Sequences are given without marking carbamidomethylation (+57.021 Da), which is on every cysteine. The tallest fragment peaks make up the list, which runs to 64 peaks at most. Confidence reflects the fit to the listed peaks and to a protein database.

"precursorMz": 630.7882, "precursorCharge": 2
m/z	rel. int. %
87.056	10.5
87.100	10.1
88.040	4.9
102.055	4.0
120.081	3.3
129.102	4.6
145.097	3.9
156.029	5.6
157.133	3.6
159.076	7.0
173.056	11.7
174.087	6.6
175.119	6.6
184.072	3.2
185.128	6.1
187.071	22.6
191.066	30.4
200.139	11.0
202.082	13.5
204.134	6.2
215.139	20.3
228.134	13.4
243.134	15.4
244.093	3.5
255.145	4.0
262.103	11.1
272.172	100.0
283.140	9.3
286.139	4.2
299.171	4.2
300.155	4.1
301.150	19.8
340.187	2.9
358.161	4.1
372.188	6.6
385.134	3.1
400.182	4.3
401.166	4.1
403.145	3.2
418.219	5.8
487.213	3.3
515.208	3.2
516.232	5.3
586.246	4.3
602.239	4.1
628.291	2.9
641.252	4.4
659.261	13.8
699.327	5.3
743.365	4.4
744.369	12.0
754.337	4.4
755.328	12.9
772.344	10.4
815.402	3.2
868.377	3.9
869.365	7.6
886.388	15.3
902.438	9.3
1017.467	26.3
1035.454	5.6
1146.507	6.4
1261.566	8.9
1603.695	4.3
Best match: NSVADDGINIADG
Reliability: high, 99%
Modified residues: none
Formula: C50H81N15O23
Monoisotopic mass: 1259.5630 Da
Mass error: -0.9 ppm
Matched intensity: 37%
Bonds covered: 10 of 12
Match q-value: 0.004
Taxon: Candidatus Nitrosocaldus
Cleavage: one end was not made by the enzyme
Peak assignments: 191.066 [y2]; 301.150 [b3]; 886.388 [b9]; 659.261 [b7]; 202.082 [b2]; 173.056 [y2-H2O]; 262.103 [y3]; 87.056 [a1]; 772.344 [b8]; 283.140 [b3-H2O]; 869.365 [b9-NH3]; 372.188 [b4]; 174.087 [a2]; 88.040 [imm D]; 754.337 [b8-H2O]; 641.252 [b7-H2O]; 400.182 [int DGIN]; 299.171 [int NIA]; 286.139 [int VAD]; 401.166 [int VADD]; 300.155 [int IAD]; 602.239 [b6]; 868.377 [b9-H2O]; 244.093 [y3-H2O]; 487.213 [b5]; 184.072 [b2-H2O]

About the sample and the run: Species of origin: Candidatus Nitrosocaldus cavascurensis. Experimental condition: material: cell membrane fraction; medium: freshwater medium with 1 mM ammonium chloride and 1 mM pyruvate; setting: bioreactor batch culture at 68 °C, pH 7.0; extract: n-dodecyl-beta-D-maltoside solubilized membrane proteins, blue-native PAGE gel bands. The proteins had been digested by trypsin. Mass spectrometer used: Q Exactive HF. Fragment peaks have been charge-reduced to 1+ wherever their charge could be determined.